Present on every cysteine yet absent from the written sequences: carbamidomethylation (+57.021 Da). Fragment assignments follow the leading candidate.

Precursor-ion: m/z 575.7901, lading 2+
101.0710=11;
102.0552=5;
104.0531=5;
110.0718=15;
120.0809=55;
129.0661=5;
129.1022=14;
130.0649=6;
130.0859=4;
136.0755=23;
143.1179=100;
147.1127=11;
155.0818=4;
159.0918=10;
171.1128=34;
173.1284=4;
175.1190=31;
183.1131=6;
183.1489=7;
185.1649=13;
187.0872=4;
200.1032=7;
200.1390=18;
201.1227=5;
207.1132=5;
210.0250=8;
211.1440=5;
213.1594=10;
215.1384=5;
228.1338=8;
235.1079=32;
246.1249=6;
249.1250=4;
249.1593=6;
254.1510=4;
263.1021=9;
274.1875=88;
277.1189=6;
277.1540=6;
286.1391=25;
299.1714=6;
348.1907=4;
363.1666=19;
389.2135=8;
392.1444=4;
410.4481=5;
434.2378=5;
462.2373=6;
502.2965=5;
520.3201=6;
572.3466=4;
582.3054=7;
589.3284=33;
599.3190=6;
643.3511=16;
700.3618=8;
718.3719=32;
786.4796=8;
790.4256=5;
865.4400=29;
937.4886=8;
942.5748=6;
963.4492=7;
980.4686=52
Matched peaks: 143.12 = a_2, 274.19 = y_2, 120.08 = Imm-F, 980.47 = y_8, 171.11 = b_2, 589.33 = y_5, 718.37 = y_6, 235.11 = int DF-CO, 175.12 = y_1, 865.44 = y_7, 286.14 = b_3, 263.10 = int DF, 700.36 = y_6-H2O, 389.21 = y_3, 963.45 = y_8-NH3, 277.12 = int FE, 183.11 = int SL-H2O, 502.30 = y_4, 102.06 = Imm-E, 201.12 = int SL, 392.14 = int DFE, 249.13 = int FE-CO, 173.13 = int SL-CO
Suggested sequence: GIDFESLDVR (very high, 99%)
PTMs: none; Chemical formula: C50H79N13O18; Monoisotopic mass: 1149.5666 Da; Mass error: -0.8 ppm; Intensity explained: 64%; Backbone bonds with an ion: 8 of 9; Residues the ladder does not order: G1-I2

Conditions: The sample originates from Dreissena rostriformis bugensis. Digestive gland lysed in urea/thiourea/CHAPS buffer, sonicated, reduced, alkylated and trypsin-digested in solution; nano-LC on PepMap C18 (50 cm) with 170 min gradient; Q Exactive HF-X data-dependent acquisition, top 15. Experimental condition: material: digestive gland. Protein digestion was performed with trypsin. Instrument | Q Exactive HF-X.